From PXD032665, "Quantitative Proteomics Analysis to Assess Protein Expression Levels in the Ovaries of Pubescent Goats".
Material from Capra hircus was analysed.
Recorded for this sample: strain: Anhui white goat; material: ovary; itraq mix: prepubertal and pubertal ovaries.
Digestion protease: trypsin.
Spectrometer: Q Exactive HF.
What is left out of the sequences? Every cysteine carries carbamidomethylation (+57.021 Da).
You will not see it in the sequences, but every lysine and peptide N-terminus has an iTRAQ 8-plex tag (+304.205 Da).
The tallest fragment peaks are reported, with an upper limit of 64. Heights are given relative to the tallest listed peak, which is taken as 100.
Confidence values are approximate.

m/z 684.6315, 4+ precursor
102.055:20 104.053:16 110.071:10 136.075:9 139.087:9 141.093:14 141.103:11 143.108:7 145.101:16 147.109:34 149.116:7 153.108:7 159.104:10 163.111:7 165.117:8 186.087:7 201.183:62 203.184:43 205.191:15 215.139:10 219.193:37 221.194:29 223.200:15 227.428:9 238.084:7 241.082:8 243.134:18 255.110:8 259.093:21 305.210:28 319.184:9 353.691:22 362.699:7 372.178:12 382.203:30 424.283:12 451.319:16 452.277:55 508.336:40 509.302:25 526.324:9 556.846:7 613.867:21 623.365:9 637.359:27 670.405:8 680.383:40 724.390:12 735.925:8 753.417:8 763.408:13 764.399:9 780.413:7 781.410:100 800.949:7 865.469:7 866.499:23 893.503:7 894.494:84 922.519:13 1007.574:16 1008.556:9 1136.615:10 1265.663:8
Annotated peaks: imm. E 102.055, imm. M 104.053, internal-GQ 186.087, internal-LE-CO 215.139, internal-EE-H2O 241.082, internal-LE 243.134, internal-EE 259.093, tag ion 305.210, a1 424.283, y1 451.319, b1 452.277, y2 508.336, b2 509.302, y5++ 556.846, y6++ 613.867, y3 623.365, b3 637.359, y7++ 670.405, y4 680.383, b4 724.390, y8++ 735.925, a5 753.417, b5-H2O 763.408, b5 781.410, a6 866.499, b6 894.494, b7 1007.574, b8 1136.615, b9 1265.663
Peptide call: FGQSGLLEEMINKGDGK
Probability: 0.99
Runners-up: none
Modifications: only the fixed ones
Calculated mass: 2734.5092 Da
Precursor mass error: -4.5 ppm
Matched intensity: 56%
Bond coverage: 16 of 16
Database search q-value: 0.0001
Protein match: Alpha-mannosidase (MAN2A1, A0A452E7A1)
Residues: 770-786
Organism: Capra hircus
Order not fixed by the main ion series: none